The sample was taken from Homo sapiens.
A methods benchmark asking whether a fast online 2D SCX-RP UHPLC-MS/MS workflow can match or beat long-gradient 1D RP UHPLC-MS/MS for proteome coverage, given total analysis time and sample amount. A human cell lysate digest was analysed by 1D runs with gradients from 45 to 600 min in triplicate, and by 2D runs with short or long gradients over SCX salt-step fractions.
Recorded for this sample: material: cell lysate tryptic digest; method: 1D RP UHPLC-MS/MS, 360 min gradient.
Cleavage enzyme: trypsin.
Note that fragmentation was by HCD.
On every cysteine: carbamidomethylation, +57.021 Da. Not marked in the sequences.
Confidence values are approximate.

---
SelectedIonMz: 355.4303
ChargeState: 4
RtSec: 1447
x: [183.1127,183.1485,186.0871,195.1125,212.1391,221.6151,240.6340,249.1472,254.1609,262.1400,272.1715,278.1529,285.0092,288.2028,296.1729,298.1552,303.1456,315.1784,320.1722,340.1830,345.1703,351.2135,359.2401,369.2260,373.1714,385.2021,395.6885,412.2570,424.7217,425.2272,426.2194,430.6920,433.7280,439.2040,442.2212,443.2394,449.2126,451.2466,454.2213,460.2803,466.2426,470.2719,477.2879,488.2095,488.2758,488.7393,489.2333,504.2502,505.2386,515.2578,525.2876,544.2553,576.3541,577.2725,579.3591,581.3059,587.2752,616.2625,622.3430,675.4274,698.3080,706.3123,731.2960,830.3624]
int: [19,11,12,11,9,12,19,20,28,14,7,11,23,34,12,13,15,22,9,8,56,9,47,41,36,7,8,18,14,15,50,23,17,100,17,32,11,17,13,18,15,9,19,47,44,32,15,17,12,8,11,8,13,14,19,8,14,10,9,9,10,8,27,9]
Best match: KWQVSREDQDK
Probability: 99%
Lower-ranked matches: -
Elemental formula: C60H95N19O21
Theoretical neutral mass: 1417.6950 Da
Precursor mass error: -2.0 ppm
Cleavages seen: 6 of 10
Annotation: y2 = 262.1400; b2-NH3 = 298.1552; b2 = 315.1784; y3-NH3 = 373.1714; y6^2 = 395.6885; b3-H2O = 425.2272; y7-NH3^2 = 430.6920; y7^2 = 439.2040; b3 = 443.2394; internal SRED = 488.2095; y8^2 = 488.7393; b8^2 = 515.2578; y9-NH3^2 = 544.2553; y5-H2O = 616.2625